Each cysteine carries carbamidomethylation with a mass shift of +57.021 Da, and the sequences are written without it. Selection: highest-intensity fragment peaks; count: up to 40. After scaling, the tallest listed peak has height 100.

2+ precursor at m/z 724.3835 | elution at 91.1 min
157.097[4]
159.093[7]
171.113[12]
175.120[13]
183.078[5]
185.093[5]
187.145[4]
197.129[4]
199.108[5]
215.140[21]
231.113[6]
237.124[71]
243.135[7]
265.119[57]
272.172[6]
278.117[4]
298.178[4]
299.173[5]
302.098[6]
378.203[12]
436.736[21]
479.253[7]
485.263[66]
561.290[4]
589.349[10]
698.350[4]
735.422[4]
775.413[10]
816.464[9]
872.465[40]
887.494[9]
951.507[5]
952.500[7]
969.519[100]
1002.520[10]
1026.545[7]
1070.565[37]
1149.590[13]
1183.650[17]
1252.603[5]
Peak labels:
- int(TP-CO), 171.113
- y1+, 175.120
- int(IT-CO), 187.145
- int(IT-H2O), 197.129
- int(TP), 199.108
- int(IT), 215.140
- a2+, 237.124
- b2+, 265.119
- y2+, 272.172
- b3+, 378.203
- y8++, 436.736
- b4+, 479.253
- y9++, 485.263
- y5+, 589.349
- y7+, 775.413
- y8+, 872.465
- y9-H2O+, 951.507
- y9-NH3+, 952.500
- y9+, 969.519
- y10+, 1070.565
- y11+, 1183.650
Top candidate: TYITPPGEGFLPR [confident]
Elemental formula: C68H102N16O19; Error: +1.2 ppm; Cleavages seen: 8 of 12; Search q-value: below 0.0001; Observed mass: 1446.752 Da

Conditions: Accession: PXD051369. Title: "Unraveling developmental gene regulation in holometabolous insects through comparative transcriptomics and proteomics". The sample was sourced from Bombyx mori. Experimental condition: material: whole animal; time: pupa, day 3 post-pupation; stage: pupa. The digesting enzyme was trypsin. Recorded with HCD fragmentation (instrument: Orbitrap Exploris 480).